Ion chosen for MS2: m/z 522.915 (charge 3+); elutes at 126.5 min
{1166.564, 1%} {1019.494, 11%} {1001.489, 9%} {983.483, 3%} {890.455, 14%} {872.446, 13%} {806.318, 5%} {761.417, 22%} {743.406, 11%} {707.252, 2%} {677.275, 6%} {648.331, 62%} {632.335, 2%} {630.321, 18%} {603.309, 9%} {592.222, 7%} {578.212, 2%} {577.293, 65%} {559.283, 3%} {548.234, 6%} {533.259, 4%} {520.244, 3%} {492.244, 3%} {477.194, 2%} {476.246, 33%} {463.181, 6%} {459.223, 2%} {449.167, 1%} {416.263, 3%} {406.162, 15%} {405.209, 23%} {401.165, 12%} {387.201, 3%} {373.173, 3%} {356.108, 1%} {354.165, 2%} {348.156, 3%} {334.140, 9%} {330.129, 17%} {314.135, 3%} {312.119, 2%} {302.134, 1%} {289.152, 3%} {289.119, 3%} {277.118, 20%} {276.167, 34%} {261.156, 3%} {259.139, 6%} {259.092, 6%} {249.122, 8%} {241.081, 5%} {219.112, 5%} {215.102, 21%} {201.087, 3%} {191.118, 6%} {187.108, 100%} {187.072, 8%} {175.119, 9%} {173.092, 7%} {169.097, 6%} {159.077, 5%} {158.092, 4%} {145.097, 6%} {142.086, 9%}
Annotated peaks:
* 175.12 = y1
* 276.17 = y2
* 405.21 = y3
* 476.25 = y4
* 577.29 = y5
* 289.15 = y5 2+
* 648.33 = y6
* 761.42 = y7
* 890.46 = y8
* 1019.49 = y9
* 1166.56 = y10
* 215.10 = b2
* 330.13 = b3
* 401.17 = b4
* 548.23 = b5
* 677.28 = b6
* 806.32 = b7
* 158.09 = y1-NH3
* 259.14 = y2-NH3
* 387.20 = y3-H2O
* 459.22 = y4-NH3
* 559.28 = y5-H2O
* 630.32 = y6-H2O
* 743.41 = y7-H2O
* 872.45 = y8-H2O
* 1001.49 = y9-H2O
* 312.12 = b3-H2O
* 187.11 = a2
* 302.13 = a3
* 373.17 = a4
* 520.24 = a5
* 145.10 = int. AT-CO
* 159.08 = int. DA-CO
* 173.09 = int. AT
* 187.07 = int. DA
* 191.12 = int. AF-CO
* 201.09 = int. AE
* 219.11 = int. AF
* 241.08 = int. EE-H2O
* 249.12 = int. FE-CO
* 259.09 = int. EE
* 277.12 = int. FE
* 334.14 = int. DAF
* 348.16 = int. AFE
* 406.16 = int. FEE
* 463.18 = int. DAFE
* 477.19 = int. AFEE
Best hit: DVDAFEELATAETR
Assignment confidence: confident, 99%
Alternatives: n/a
Modifications: none; Explained intensity: 91%; Protein: Peptidase M3 (B9G79_03510, A0A1Z3ND55); Neutral mass: 1565.723 Da; Order not fixed by the main ion series: D1-V2

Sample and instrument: Experimental condition: organism: Bdellovibrio bacteriovorus; material: cells; extract: whole cell extract; method: Q Exactive, HCD, 120 min gradient. Enzymatic digestion was performed using trypsin. The technique used to fragment the peptides was HCD.